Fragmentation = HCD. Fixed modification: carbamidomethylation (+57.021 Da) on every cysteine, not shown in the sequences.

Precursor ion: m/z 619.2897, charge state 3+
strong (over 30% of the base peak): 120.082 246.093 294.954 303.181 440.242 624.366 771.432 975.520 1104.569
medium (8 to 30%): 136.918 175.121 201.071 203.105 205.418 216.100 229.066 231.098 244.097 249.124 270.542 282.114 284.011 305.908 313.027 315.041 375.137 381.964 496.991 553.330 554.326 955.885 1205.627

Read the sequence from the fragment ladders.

A neutral mass of 1854.847 Da follows from the precursor at m/z 619.2897 with charge 3+.

Reading the y ions from the C-terminus, with water plus a proton (19.018) as the start:
y1 175.121: +156.103 = R
y2 303.181: +128.060 = Q
y3 440.242: +137.061 = H
y4 553.330: +113.088 = L/I
y5 624.366: +71.036 = A
y6 771.432: +147.066 = F
y8 975.520: +204.088 = a gap, perhaps F + G
y9 1104.569: +129.049 = E
y10 1205.627: +101.058 = T
Gap from the last y ion to MH+: 650.23 = a gap of unknown composition

Starting from a proton (1.007), the b series reads from the N-terminus:
b2 246.093: +245.086 = a gap, perhaps M + N
b3 375.137: +129.044 = E

Between the cleavages of b 375.137 and y 1205.627, by the precursor mass: 276.10 = a gap, perhaps E + F, or E + M(+15.99)

These singly charged ions give only part of the sequence: <245.086>E<276.10>TE<204.088>FALHQR. Mass does not tell L from I, so L stands for either.

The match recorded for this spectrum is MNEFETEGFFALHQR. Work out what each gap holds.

The gap of 245.086 is MN, calculated 245.083.
The gap of 276.10 is FE, calculated 276.111.
The gap of 204.088 is GF, calculated 204.090.
The whole peptide comes to 1854.836 Da, against 1854.847 measured.

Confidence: 99%
Identified fragments:
m/z 175.121: y1
m/z 303.181: y2
m/z 440.242: y3
m/z 553.330: y4
m/z 624.366: y5
m/z 771.432: y6
m/z 975.520: y8
m/z 1104.569: y9
m/z 1205.627: y10
m/z 246.093: b2
m/z 375.137: b3
m/z 229.066: b2-NH3
m/z 203.105: int ET-CO
m/z 216.100: int NE-CO
m/z 231.098: int ET
m/z 244.097: int NE
m/z 120.082: imm(F)